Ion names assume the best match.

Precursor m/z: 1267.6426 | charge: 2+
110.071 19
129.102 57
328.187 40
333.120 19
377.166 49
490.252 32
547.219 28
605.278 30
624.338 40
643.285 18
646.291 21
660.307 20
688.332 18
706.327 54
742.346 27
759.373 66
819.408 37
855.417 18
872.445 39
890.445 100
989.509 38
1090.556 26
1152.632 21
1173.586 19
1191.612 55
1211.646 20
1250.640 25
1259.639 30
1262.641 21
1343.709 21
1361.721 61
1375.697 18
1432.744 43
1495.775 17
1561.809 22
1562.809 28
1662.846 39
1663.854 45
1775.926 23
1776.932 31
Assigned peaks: 328.187 [b3]; 377.166 [y3]; 490.252 [y4]; 605.278 [y5]; 624.338 [b6-CH4SO]; 688.332 [b6]; 706.327 [y6]; 742.346 [b7-NH3]; 759.373 [b7]; 819.408 [y7]; 855.417 [b8-NH3]; 872.445 [b8]; 890.445 [y8]; 989.509 [y9]; 1090.556 [y10]; 1173.586 [b11]; 1191.612 [y11]; 1343.709 [b13]; 1361.721 [y13]; 1432.744 [y14]; 1561.809 [y15]; 1562.809 [y15 isotope]; 1662.846 [y16]; 1663.854 [y16 isotope]; 1775.926 [y17]; 1776.932 [y17 isotope]
Best hit: VIDVM[+15.9949]NALTEAGITTVALTDLKDD (prob. 90%)
Modified residues: oxidation on M5 | Chemical formula: C108H184N26O41S | Calculated monoisotopic mass: 2533.2833 Da | Mass error: -5.0 ppm | Intensity explained: 75% | Bond coverage: 16 of 23 | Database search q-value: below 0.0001 | Protein match: Biopolymer transport protein ExbD/TolR (Amuc_0546, B2UP14) | Neutral mass: 2533.271 Da | Stretches of unproven order: V1-D3, V4-N6, G12-I13, K22-D24

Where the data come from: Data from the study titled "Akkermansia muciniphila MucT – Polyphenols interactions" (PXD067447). The sample is from Akkermansia muciniphila ATCC BAA-835. Peptides were generated by digestion with trypsin. The instrument was Orbitrap Exploris 480, and the fragmentation method was HCD.